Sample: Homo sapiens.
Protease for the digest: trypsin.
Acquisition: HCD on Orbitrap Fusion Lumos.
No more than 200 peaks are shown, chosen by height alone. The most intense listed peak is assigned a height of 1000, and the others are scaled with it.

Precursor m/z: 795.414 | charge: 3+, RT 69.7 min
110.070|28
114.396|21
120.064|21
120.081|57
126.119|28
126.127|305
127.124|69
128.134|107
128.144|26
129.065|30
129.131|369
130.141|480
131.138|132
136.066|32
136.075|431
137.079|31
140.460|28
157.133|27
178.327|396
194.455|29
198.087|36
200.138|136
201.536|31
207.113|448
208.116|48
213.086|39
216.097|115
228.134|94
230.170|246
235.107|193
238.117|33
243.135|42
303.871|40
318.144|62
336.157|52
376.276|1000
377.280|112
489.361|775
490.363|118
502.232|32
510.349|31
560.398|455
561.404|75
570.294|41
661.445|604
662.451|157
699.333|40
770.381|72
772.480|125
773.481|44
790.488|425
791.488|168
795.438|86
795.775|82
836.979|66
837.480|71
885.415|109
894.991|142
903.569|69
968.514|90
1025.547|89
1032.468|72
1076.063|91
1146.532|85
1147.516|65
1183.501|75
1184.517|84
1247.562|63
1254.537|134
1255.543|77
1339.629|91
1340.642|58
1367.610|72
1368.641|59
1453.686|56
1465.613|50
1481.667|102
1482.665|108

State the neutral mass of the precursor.
2383.220 Da, which is the difference m/z − 1.00728 multiplied by 3.

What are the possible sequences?
* AYTNFDAERDALNIETAIK[+229.1629] (99%)

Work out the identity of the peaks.
376.276 y1, 489.361 y2, 560.398 y3, 661.445 y4, 790.488 y5, 903.569 y6, 836.979 y13^2+, 235.107 b2, 336.157 b3, 1183.501 b10, 1254.537 b11, 1481.667 b13, 772.480 y5-H2O, 318.144 b3-H2O, 207.113 a2, 198.087 int. TN-H2O, 200.138 int. LN-CO, 216.097 int. TN, 228.134 int. LN, 243.135 int. IE, 120.081 Imm-F, 136.075 Imm-Y, 230.170 intact tag, 126.119 reporter ion, 126.127 reporter ion, 127.124 reporter ion, 128.134 reporter ion, 129.131 reporter ion, 130.141 reporter ion, 131.138 reporter ion, 137.079 Imm-Y 13C, 208.116 a2 13C, 377.280 y1 13C, 490.363 y2 13C, 561.404 y3 13C, 662.451 y4 13C, 773.481 y5-H2O 13C, 791.488 y5 13C, 837.480 y13^2+ 13C, 1255.543 b11 13C, 1482.665 b13 13C